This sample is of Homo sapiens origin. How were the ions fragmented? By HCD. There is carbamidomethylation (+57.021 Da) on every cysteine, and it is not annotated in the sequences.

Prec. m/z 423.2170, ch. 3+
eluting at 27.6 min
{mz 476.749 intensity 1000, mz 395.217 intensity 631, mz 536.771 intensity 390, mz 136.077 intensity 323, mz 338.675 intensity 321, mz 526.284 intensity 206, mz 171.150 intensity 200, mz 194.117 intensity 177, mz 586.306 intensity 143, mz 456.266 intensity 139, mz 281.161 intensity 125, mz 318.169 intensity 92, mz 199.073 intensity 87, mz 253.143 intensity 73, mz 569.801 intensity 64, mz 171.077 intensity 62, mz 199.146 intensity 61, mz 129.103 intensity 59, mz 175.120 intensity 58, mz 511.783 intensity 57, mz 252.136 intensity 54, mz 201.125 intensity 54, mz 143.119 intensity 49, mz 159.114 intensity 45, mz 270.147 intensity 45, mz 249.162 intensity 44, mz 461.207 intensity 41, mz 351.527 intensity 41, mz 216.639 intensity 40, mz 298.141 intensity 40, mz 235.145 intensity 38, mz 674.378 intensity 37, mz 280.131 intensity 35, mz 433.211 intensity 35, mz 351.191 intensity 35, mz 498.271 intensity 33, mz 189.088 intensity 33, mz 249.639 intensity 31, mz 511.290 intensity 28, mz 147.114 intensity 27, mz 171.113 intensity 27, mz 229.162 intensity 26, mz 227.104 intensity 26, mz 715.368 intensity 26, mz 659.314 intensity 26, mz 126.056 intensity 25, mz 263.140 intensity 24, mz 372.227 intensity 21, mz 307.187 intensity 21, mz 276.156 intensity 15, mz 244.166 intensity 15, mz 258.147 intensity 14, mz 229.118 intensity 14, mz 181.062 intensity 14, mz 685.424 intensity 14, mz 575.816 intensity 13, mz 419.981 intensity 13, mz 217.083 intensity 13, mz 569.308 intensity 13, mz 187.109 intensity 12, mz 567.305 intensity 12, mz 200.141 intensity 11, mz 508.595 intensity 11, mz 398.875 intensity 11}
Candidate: ESVYIDETRR
Confidence: near certain, 99%
Mods: none
Chemical formula: C53H86N16O20
Bonds covered: 8 of 9
Protein: Dual specificity calcium/calmodulin-dependent 3',5'-cyclic nucleotide phosphodiesterase 1C (PDE1C, Q14123)
Position in protein: 73-82
Taxon: Homo sapiens
Neutral mass: 1266.629 Da
Fragment annotation: 175.120 (y1 +R), 216.639 (y3^2+ +TR), 281.161 (y4^2+ +E), 338.675 (y5^2+ +D), 395.217 (y6^2+ +I), 476.749 (y7^2+ +Y), 318.169 (y7^3+), 526.284 (y8^2+ +V), 351.191 (y8^3+), 569.801 (y9^2+ +S), 217.083 (b2 +ES), 659.314 (y5-NH3), 199.073 (b2-H2O), 298.141 (b3-H2O), 461.207 (b4-H2O), 189.088 (a2), 159.114 (internal SV-CO), 187.109 (internal SV), 201.125 (internal ID-CO), 229.118 (internal ID), 235.145 (internal VY-CO), 263.140 (internal VY), 136.077 (immonium Y), 351.527 (y8^3+ isotope)